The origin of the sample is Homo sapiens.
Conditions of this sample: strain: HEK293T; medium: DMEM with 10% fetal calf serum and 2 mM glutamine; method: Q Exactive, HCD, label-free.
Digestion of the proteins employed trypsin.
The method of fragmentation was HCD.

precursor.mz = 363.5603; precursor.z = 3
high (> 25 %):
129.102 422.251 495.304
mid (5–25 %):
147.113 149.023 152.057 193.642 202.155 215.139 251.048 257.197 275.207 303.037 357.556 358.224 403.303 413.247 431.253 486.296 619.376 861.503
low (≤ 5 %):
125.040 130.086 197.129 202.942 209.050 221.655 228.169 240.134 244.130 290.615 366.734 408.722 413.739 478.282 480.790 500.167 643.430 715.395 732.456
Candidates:
#1 VKEITDKKK (confidence 0.99)
Formula: C48H89N13O15; Theoretical neutral mass: 1087.6601 Da; Explained intensity: 79%; Bond coverage: 7 of 8; Protein match: Nuclear nucleic acid-binding protein C1D (C1D, Q13901); Observed mass: 1087.659 Da; Residues the ladder does not order: T5-D6
Ions assigned:
y1-H2O	129.10
y8^2+	495.30
y7-H2O^2+	422.25
y8-H2O^2+	486.30
y7^2+	431.25
y1	147.11
prec-H2O^3+	357.56
y5	619.38
int(IT)	215.14
y3^2+	202.16
y3	403.30
y2	275.21
y3-NH3^2+	193.64
y7	861.50
y2-H2O	257.20
y6-NH3^2+	358.22
y6	732.46
y1-NH3	130.09
b2	228.17
int(DK)	244.13
int(IT-H2O)	197.13
y6^2+	366.73